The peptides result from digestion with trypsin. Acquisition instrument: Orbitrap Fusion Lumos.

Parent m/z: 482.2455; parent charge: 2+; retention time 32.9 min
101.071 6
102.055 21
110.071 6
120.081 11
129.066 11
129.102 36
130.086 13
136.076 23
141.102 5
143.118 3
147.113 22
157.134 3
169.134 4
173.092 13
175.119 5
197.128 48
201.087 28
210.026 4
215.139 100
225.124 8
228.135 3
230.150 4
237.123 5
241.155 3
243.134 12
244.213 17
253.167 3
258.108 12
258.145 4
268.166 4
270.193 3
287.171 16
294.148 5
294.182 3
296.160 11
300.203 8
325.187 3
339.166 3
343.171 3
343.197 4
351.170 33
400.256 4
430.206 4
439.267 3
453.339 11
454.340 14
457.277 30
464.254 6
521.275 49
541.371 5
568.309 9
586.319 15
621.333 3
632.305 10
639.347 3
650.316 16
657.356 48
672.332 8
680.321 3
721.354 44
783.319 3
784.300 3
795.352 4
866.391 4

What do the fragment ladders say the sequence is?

Precursor: m/z 482.2455; charge: 2+; neutral mass: 962.476 Da.

The y series is read from the C-terminus and starts from water plus a proton (19.018):
y1 147.113: +128.095 = K
y2 294.148: +147.035 = M(+15.99)
y3 351.170: +57.022 = G
y4 464.254: +113.084 = L/I
y5 521.275: +57.021 = G
y6 650.316: +129.041 = E
y7 721.354: +71.038 = A
The whole peptide (MH+) lies 242.13 above the last y ion, matching a gap (could be E + L/I, or K + N, in either order)

Partial sequence: [242.13 Da]AEGLGM(+15.99)K. Read L as L or I.

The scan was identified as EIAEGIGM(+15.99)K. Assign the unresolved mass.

242.13: EI, 242.127 by calculation
Peptide mass: 962.474 Da (calculated).

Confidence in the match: near certain
Annotated peaks: y1 = 147.113; y2 = 294.148; y3 = 351.170; y4 = 464.254; y5 = 521.275; y6 = 650.316; y7 = 721.354; b2 = 243.134; y1-H2O = 129.102; y1-NH3 = 130.086; y2-CH4SO = 230.150; y3-CH4SO = 287.171; y4-CH4SO = 400.256; y5-CH4SO = 457.277; y6-CH4SO = 586.319; y6-H2O = 632.305; y7-CH4SO = 657.356; b2-H2O = 225.124; b3-H2O = 296.160; a1 = 102.055; a2 = 215.139; internal AE-CO = 173.092; internal AE = 201.087; internal GIG = 228.135; internal AEG = 258.108